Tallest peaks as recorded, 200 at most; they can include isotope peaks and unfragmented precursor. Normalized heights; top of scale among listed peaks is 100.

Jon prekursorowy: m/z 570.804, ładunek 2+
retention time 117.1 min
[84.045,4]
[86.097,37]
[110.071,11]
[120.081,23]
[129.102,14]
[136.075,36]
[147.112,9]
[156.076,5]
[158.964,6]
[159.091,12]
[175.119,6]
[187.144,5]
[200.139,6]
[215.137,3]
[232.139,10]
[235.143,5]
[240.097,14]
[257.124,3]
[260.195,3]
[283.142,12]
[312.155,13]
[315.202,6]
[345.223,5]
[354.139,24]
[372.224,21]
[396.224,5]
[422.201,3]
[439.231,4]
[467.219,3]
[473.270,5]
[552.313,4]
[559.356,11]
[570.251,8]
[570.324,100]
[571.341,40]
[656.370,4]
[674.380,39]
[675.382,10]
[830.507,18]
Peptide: [-17.0265]-QQNIDTLLGR
How sure: 0.99
Not ruled out: n/a
Mods: cyclisation to pyroglutamate on the N-terminus | Molecular formula: C48H81N15O17 | Theoretical neutral mass: 1139.5935 Da | Intensity explained: 33% | Cleavages seen: 7 of 9 | Measured neutral mass: 1139.593 Da | Residues whose order the peaks leave open: Q1-Q2, T6-L7
Marked peaks: a1 at 84.045; imm L/I at 86.097; y1 at 175.119; TL-28 internal at 187.144; TL internal at 215.137; y2 at 232.139; b2 at 240.097; y3 at 345.223; b3 at 354.139; a4 at 439.231; b4 at 467.219; y5 at 559.356; y6-18 at 656.370; y6 at 674.380; y6 13C at 675.382

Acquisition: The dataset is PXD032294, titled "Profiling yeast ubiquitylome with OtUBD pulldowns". The sample derives from Saccharomyces cerevisiae. Conditions of this sample: material: whole cell lysate, affinity pulldown eluate; medium: YPD; time: mid-exponential phase. Digestion was done with trypsin. The instrument in this experiment was Q Exactive.